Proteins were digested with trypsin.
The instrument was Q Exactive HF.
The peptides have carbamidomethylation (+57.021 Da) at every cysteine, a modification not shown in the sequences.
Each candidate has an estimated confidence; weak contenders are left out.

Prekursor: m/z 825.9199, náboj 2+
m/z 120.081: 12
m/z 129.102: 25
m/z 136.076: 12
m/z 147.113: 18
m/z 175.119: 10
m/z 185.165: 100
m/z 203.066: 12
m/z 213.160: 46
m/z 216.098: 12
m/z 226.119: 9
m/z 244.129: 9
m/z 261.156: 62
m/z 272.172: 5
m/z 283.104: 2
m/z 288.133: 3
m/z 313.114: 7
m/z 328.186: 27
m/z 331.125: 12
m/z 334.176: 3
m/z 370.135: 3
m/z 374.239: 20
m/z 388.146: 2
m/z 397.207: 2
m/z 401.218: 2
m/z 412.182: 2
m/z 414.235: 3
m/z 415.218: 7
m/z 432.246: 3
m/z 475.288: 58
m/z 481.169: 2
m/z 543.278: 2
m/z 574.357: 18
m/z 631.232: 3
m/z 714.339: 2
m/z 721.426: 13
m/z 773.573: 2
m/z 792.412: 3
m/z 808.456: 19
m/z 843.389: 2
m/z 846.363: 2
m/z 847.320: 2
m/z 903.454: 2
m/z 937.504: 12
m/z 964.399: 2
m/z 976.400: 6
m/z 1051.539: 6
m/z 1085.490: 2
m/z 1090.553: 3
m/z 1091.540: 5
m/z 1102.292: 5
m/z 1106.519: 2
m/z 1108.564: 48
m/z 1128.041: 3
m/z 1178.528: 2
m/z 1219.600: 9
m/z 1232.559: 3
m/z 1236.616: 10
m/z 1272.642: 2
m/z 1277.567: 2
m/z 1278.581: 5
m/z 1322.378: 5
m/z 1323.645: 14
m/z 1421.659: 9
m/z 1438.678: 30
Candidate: LVDSQGNESFVTINK 99%
Modifications: none; Theoretical neutral mass: 1649.8261 Da; Precursor mass error: -0.5 ppm; Matched intensity: 85%; Precursor neutral mass: 1649.825 Da
Identified fragments:
y1 147.113
y2 261.156
y3 374.239
y4 475.288
y5 574.357
y6 721.426
y7 808.456
y8 937.504
y9 1051.539
y10 1108.564
y11 1236.616
y12 1323.645
y13 1438.678
b2 213.160
b3 328.186
b4 415.218
b5 543.278
b7 714.339
b8 843.389
y1-H2O 129.102
y2-NH3 244.129
y10-H2O 1090.553
y10-NH3 1091.540
y11-NH3 1219.600
y13-NH3 1421.659
b4-H2O 397.207
a2 185.165
internal-DS 203.066
internal-SQ 216.098
internal-DSQ-H2O 313.114
internal-DSQ 331.125
internal-SFV 334.176
internal-DSQG 388.146
Imm-F 120.081